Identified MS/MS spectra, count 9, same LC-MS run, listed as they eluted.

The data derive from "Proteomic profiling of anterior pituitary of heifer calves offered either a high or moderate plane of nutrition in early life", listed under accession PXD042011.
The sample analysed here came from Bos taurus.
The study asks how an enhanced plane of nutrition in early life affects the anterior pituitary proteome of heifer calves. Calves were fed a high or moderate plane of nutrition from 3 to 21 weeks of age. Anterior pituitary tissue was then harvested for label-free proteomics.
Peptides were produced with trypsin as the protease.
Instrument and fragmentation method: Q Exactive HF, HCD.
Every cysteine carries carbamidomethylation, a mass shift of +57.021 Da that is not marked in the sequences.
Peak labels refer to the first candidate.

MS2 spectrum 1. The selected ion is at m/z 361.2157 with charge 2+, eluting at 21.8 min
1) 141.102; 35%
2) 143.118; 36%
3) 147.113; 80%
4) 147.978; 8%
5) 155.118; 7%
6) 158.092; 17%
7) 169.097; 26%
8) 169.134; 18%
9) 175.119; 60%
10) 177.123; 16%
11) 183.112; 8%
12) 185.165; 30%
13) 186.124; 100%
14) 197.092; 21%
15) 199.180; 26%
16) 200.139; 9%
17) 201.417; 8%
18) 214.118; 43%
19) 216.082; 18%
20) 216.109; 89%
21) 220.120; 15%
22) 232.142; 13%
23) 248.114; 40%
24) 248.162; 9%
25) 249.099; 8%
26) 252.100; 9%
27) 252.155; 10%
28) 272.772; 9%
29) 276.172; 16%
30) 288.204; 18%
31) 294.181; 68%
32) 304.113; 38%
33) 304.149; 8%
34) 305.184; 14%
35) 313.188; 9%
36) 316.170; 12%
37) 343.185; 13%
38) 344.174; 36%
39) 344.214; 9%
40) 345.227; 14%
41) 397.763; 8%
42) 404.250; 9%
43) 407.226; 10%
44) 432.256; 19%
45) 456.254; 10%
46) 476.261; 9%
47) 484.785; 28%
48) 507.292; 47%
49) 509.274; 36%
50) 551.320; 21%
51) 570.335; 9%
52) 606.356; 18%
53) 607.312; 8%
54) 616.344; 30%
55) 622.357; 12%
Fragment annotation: 147.113 y1 +K | 248.162 y2 +T | 305.184 y3 +G | 509.274 y5 +GF | 622.357 y6 +L | 185.165 a2
Proposed sequence: VLGFGTK
Estimated probability: 90%
Alternative assignments: none
Modified residues: none; Precursor error: -0.2 ppm; Intensity explained: 14%; Observed mass: 720.417 Da; Residues the ladder does not order: G3-F4

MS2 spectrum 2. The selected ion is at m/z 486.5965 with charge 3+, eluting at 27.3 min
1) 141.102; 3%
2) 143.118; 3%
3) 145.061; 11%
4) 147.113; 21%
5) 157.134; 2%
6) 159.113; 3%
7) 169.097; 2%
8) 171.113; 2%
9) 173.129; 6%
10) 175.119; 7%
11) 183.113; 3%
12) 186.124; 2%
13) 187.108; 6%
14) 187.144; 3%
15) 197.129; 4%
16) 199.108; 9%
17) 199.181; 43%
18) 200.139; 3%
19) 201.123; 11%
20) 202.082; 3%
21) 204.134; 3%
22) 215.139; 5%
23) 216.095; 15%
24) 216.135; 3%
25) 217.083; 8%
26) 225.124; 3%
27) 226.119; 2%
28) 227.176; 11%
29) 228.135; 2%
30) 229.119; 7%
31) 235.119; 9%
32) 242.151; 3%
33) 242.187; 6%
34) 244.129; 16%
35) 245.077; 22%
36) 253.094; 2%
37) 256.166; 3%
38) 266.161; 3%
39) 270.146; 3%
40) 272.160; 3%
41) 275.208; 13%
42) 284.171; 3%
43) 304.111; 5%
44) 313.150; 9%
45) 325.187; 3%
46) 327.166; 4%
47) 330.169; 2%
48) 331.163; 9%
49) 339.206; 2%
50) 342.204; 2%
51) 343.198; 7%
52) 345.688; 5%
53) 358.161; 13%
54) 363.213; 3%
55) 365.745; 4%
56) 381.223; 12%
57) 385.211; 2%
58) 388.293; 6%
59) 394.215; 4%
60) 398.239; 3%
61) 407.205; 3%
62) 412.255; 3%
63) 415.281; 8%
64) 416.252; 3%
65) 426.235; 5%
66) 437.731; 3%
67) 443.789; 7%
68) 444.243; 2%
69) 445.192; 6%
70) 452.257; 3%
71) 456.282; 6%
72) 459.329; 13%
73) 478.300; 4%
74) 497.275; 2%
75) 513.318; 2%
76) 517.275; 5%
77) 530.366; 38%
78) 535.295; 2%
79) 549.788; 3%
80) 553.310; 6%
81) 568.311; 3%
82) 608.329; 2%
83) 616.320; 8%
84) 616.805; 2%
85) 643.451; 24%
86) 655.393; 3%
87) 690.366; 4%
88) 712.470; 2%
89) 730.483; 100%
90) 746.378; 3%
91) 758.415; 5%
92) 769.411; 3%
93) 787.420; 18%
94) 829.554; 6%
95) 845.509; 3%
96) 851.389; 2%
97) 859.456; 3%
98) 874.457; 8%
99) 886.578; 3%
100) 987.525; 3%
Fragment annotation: 147.113 y1 +K | 284.171 y2 +H | 381.223 y3 +P | 452.257 y4 +A | 553.310 y5 +T | 690.366 y6 +H | 345.688 y6^2 | 787.420 y7 +P | 394.215 y7^2 | 874.457 y8 +S | 437.731 y8^2 | 227.176 b2 +LL | 342.204 b3 +D | 266.161 y2-H2O | 363.213 y3-H2O | 535.295 y5-H2O | 769.411 y7-H2O | 385.211 y7-H2O^2 | 549.788 y10-H2O^2 | 199.181 a2 | 270.146 int. TAP | 330.169 int. ELS | 358.161 int. LDE | 407.205 int. PHTA | 445.192 int. DELS
Proposed sequence: LLDELSPHTAPHK
Estimated probability: 99%
Alternative assignments: none
Modified residues: none; Precursor error: +0.2 ppm; Intensity explained: 26%; Observed mass: 1456.768 Da; Residues the ladder does not order: E4-L5
Further peaks fit a co-eluting peptide: SGVSLAALKK (2+, m/z 487.31): 145.061 b2 | 244.129 b3 | 275.208 y2 | 331.163 b4 | 388.293 y3 | 444.243 b5 | 459.329 y4 | 530.366 y5 | 643.451 y6 | 730.483 y7 | 829.554 y8

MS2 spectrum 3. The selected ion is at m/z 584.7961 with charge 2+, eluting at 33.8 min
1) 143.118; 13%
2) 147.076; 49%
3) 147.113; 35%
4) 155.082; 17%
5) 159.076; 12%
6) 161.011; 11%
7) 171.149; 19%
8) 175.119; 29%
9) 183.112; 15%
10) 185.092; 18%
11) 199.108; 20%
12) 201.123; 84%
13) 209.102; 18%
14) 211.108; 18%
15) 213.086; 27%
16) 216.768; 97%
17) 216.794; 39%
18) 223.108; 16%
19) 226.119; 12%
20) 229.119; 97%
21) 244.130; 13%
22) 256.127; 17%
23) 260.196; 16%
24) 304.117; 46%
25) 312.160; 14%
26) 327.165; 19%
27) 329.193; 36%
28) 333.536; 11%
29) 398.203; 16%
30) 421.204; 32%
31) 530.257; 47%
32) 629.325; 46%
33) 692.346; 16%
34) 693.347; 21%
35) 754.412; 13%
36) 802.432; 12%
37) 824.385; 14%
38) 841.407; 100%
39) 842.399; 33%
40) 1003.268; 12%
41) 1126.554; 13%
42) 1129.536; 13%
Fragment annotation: 175.119 y1 +R | 530.257 y4 +PEE | 629.325 y5 +V | 841.407 y7 +PD | 421.204 y7^2 | 229.119 b2 +EV | 824.385 y7-NH3 | 211.108 b2-H2O | 201.123 a2
Proposed sequence: EVVPDVPEER
Estimated probability: 99%
Alternative assignments: none
Modified residues: none; Precursor error: +0.4 ppm; Intensity explained: 39%; Observed mass: 1167.578 Da; Residues the ladder does not order: E1-V2, P4-D5, P7-E9

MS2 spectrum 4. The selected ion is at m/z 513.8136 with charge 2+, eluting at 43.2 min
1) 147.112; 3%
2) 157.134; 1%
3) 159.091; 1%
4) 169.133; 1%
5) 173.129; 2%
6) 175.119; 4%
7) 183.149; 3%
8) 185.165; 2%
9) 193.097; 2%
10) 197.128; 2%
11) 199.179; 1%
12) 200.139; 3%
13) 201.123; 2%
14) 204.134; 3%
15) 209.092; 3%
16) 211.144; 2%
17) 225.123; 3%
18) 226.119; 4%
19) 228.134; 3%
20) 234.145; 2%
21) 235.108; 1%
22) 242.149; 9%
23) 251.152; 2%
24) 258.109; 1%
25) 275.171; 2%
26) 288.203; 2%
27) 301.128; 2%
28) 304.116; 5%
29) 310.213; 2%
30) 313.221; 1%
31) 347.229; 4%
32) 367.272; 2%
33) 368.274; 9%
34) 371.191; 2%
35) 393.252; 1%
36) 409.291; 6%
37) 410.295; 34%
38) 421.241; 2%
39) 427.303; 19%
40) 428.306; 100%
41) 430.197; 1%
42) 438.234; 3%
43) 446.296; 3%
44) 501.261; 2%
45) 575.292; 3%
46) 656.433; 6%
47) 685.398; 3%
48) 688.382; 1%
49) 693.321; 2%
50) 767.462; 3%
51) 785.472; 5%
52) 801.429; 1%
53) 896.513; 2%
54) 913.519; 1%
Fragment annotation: 147.112 y1 +K | 234.145 y2 +S | 347.229 y3 +L | 446.296 y4 +V | 656.433 y6 +PI | 785.472 y7 +E | 242.149 b2 +LQ | 371.191 b3 +E | 767.462 y7-H2O | 896.513 y8-NH3 | 225.123 b2-NH3
Proposed sequence: LQEPIVLSK
Estimated probability: 90%
Alternative assignments: none
Modified residues: none; Precursor error: +0.5 ppm; Intensity explained: 15%; Observed mass: 1025.613 Da; Residues the ladder does not order: L1-Q2, P4-I5

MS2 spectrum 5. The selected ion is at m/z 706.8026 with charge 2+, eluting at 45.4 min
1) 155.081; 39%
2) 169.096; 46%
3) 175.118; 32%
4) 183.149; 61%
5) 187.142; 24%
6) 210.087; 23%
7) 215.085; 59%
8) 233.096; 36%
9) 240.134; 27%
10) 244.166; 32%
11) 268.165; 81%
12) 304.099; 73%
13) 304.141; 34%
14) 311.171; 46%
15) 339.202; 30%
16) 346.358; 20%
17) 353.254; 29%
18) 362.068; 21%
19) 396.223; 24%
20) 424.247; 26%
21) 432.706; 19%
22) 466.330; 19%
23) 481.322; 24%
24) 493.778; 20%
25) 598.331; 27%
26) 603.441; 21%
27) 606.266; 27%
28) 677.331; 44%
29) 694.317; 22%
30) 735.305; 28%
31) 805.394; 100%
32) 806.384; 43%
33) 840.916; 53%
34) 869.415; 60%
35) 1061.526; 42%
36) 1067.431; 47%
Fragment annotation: 175.118 y1 +R | 606.266 y5 | 735.305 y6 +E | 1067.431 y9 +SNM | 233.096 b2 +MT | 215.085 b2-H2O
Proposed sequence: MTISNMEADMNR
Estimated probability: 90%
Alternative assignments: none
Modified residues: none; Precursor error: +0.9 ppm; Intensity explained: 17%; Observed mass: 1411.591 Da; Residues the ladder does not order: M1-T2, S4-M6, A8-N11

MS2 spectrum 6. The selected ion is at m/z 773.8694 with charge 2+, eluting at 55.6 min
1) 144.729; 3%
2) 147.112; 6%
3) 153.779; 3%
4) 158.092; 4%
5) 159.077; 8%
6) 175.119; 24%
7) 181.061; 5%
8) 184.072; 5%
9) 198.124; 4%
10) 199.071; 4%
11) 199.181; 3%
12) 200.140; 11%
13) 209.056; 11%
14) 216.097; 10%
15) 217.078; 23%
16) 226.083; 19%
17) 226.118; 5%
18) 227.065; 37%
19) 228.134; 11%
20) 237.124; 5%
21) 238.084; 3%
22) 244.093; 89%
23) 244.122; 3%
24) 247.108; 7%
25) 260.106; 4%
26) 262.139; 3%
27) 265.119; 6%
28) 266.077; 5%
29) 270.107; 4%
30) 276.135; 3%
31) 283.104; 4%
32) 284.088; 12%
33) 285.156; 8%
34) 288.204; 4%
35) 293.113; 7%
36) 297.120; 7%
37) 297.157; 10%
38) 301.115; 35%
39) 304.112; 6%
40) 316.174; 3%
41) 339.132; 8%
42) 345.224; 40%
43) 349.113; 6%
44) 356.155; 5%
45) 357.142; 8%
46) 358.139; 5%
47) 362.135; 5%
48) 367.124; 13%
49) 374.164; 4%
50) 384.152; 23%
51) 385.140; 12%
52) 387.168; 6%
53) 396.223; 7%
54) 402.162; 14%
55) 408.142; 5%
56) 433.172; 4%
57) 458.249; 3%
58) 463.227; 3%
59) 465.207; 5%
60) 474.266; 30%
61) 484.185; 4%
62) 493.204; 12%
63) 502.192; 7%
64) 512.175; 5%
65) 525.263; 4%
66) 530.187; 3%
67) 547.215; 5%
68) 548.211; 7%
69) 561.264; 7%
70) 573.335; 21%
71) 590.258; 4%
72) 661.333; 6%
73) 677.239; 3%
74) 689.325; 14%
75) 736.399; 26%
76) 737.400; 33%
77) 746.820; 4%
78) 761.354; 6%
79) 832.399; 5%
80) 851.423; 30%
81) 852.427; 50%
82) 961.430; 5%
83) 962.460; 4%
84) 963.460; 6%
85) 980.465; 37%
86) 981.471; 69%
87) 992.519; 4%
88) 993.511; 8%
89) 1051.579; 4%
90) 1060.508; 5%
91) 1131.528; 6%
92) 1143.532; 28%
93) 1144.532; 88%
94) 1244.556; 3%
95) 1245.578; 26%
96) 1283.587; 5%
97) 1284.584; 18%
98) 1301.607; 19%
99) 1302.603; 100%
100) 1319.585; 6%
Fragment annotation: 147.112 y1 +K | 761.354 y6 | 832.399 y7 +A | 961.430 y8 +E | 1060.508 y9 +V | 1131.528 y10 +A | 1319.585 y12 +GM | 228.134 b2 +NL | 285.156 b3 +G | 1244.556 y11-H2O | 1245.578 y11-NH3 | 1301.607 y12-H2O | 1302.603 y12-NH3 | 200.140 a2
Proposed sequence: NLGMAVEAWNEQGK
Estimated probability: 99%
Alternative assignments: none
Modified residues: none; Precursor error: -0.2 ppm; Intensity explained: 16%; Observed mass: 1545.724 Da; Residues the ladder does not order: N1-L2, W9-G13
Further peaks fit a co-eluting peptide: DQGTYEDYVEGLR (2+, m/z 772.85): 175.119 y1 | 244.093 b2 | 288.204 y2 | 301.115 b3 | 345.224 y3 | 402.162 b4 | 474.266 y4 | 573.335 y5 | 736.399 y6 | 851.423 y7 | 980.465 y8 | 1143.532 y9

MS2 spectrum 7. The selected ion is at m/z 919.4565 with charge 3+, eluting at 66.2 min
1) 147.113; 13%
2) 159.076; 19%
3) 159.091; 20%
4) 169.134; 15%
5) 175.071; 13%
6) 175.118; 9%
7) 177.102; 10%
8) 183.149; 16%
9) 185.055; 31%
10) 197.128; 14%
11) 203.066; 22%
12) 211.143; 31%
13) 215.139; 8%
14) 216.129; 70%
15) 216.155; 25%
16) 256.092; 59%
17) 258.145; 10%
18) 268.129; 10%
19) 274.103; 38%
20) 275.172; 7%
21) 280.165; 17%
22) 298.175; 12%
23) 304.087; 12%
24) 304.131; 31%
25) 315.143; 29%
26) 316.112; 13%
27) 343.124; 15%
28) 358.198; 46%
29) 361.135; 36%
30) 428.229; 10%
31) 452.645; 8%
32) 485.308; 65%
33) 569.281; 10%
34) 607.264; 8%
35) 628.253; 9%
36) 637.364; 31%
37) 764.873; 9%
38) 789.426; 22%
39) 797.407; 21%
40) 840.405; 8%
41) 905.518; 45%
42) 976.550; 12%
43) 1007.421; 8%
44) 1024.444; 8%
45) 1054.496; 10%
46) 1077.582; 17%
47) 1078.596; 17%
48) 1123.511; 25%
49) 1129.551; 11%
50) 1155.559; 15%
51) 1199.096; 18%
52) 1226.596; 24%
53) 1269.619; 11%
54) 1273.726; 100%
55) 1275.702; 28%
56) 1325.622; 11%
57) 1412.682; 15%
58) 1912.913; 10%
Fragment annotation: 147.113 y1 +K | 275.172 y2 +Q | 485.308 y4 +PI | 905.518 y8 | 976.550 y9 +A | 1273.726 y12 +PVT | 637.364 y12^2 | 203.066 b2 +DS | 274.103 b3 +A | 361.135 b4 +S | 258.145 y2-NH3 | 185.055 b2-H2O | 256.092 b3-H2O | 343.124 b4-H2O | 628.253 b7-H2O | 175.071 a2 | 159.076 int. SA | 169.134 int. VP-CO | 183.149 int. PI-CO | 197.128 int. VP | 211.143 int. PI | 280.165 int. PVT-H2O | 298.175 int. PVT
Proposed sequence: DSASPSTSSFSCLGVPVTAPSHVPIQK
Estimated probability: 90%
Alternative assignments: none
Modified residues: only the fixed ones; Precursor error: -0.4 ppm; Intensity explained: 51%; Observed mass: 2755.348 Da; Residues the ladder does not order: D1-S2, P5-V15, P16-T18, P20-V23, P24-I25

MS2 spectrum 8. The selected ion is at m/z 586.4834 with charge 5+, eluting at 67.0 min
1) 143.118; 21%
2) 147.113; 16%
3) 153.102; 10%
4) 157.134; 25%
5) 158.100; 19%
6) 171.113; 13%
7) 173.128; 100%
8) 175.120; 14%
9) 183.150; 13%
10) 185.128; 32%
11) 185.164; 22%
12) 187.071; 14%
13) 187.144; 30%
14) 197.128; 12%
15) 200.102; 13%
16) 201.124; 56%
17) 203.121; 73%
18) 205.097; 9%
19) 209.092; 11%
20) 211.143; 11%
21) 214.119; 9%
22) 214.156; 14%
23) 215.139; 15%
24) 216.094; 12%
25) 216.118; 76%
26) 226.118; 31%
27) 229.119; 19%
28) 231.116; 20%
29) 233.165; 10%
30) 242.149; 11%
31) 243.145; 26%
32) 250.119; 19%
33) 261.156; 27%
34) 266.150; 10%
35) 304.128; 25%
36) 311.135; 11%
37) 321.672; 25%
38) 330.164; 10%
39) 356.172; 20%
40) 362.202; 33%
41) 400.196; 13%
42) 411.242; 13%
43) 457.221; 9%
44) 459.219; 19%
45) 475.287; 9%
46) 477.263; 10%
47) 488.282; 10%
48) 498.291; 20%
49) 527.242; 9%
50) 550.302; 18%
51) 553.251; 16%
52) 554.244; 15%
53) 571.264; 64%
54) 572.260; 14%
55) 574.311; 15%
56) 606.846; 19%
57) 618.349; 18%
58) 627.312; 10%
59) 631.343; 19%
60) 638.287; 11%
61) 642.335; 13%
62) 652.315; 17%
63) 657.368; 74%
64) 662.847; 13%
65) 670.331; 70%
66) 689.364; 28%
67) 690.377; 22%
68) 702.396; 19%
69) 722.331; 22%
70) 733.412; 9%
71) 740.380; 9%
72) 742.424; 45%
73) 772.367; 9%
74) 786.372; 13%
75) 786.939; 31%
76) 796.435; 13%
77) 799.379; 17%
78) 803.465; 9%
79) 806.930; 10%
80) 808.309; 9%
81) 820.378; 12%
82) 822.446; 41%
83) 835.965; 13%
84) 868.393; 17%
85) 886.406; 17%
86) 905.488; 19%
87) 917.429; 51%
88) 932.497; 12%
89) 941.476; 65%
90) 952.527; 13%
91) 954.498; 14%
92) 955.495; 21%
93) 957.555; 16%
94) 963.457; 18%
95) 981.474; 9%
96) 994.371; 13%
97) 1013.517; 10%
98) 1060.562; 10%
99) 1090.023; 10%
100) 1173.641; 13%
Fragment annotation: 175.120 y1 +R | 411.242 y3 +VH | 574.311 y4 +Y | 820.378 y6 +MD | 917.429 y7 +P | 459.219 y7^2 | 638.287 b10^2 | 722.331 b12^2 +PA | 786.372 b13^2 +Q | 670.331 y11-H2O^2 | 572.260 b9-NH3^2 | 216.094 a2
Proposed sequence: DQHDTFFLRDPAQAQQLPMDYVHR
Estimated probability: 90%
Alternative assignments: none
Modified residues: none; Precursor error: +1.1 ppm; Intensity explained: 13%; Observed mass: 2927.381 Da; Residues the ladder does not order: D1-D10, P11-A12, A14-L17, M19-D20, V22-H23

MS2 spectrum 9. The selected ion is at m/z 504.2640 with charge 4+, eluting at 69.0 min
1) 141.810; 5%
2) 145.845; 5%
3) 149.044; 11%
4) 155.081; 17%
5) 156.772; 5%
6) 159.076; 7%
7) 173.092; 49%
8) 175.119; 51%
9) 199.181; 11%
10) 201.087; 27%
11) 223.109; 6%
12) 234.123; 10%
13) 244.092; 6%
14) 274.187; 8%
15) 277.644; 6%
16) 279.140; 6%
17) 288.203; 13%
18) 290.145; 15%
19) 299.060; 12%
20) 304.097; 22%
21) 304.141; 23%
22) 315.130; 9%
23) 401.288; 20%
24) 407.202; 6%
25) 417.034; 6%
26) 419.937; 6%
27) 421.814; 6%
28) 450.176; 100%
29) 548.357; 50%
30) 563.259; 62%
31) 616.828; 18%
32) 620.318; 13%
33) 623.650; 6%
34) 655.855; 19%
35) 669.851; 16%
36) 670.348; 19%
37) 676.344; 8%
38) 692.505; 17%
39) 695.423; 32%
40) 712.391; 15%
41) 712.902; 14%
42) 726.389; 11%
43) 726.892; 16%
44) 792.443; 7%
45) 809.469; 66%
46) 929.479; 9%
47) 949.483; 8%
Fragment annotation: 175.119 y1 +R | 290.145 y2 +D | 450.176 y3 +C | 563.259 y4 +L | 676.344 y5 +L | 929.479 y8 +PGV | 616.828 y10^2 +FR | 620.318 b10^2 | 669.851 b11^2 +V | 726.389 b12^2 +L | 407.202 int. RYS | 670.348 b11^2 isotope | 726.892 b12^2 isotope
Proposed sequence: FDRYSIFRPGVLLCDR
Estimated probability: 99%
Alternative assignments: none
Modified residues: only the fixed ones; Precursor error: +0.7 ppm; Intensity explained: 39%; Observed mass: 2013.027 Da; Residues the ladder does not order: F1-I6, F7-R8, P9-G10